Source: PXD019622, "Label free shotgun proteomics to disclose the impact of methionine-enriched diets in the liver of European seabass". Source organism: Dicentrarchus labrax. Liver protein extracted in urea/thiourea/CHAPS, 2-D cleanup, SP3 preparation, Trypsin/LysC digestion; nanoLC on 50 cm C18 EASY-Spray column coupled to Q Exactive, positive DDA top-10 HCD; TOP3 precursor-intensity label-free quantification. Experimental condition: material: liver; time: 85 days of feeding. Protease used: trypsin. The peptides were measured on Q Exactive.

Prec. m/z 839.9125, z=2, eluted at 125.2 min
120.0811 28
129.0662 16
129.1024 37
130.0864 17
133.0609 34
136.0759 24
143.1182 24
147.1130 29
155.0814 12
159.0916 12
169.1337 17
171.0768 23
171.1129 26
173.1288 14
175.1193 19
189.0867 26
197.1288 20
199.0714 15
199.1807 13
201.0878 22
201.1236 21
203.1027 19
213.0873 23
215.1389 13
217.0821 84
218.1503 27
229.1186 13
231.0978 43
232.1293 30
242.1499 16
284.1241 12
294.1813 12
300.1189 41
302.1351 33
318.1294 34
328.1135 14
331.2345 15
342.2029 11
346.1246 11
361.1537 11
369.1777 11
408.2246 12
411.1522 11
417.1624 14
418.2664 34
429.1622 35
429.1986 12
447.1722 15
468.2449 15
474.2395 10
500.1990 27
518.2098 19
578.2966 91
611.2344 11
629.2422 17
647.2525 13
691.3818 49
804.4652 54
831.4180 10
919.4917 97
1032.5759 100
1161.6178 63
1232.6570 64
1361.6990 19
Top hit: TDTEAELDLIC(cam)SIAK (confidence 99%)
Modified residues: carbamidomethylation on C11
Chemical formula: C70H119N17O28S
Explained intensity: 75%
Bonds covered: 13 of 14
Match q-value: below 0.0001
Measured neutral mass: 1677.810 Da
Residues whose order the peaks leave open: T1-D2
Fragment annotation:
ion	m/z
y1-H2O	129.1024
y1-NH3	130.0864
y1	147.1130
a2	189.0867
b2-H2O	199.0714
internal EA	201.0878
y2-NH3	201.1236
internal TE-CO	203.1027
internal TE-H2O	213.0873
b2	217.0821
y2	218.1503
internal LD	229.1186
internal TE	231.0978
internal TEA-H2O	284.1241
b3-H2O	300.1189
internal TEA	302.1351
b3	318.1294
internal DTE-H2O	328.1135
y3	331.2345
internal LDL	342.2029
internal DTE	346.1246
internal IC(cam)S	361.1537
internal DTEA	417.1624
y4	418.2664
b4-H2O	429.1622
internal AELD	429.1986
b4	447.1722
internal LIC(cam)S	474.2395
b5-H2O	500.1990
b5	518.2098
y5	578.2966
b6-H2O	629.2422
b6	647.2525
y6	691.3818
y7	804.4652
y8	919.4917
y9	1032.5759
y10	1161.6178
y11	1232.6570
y12	1361.6990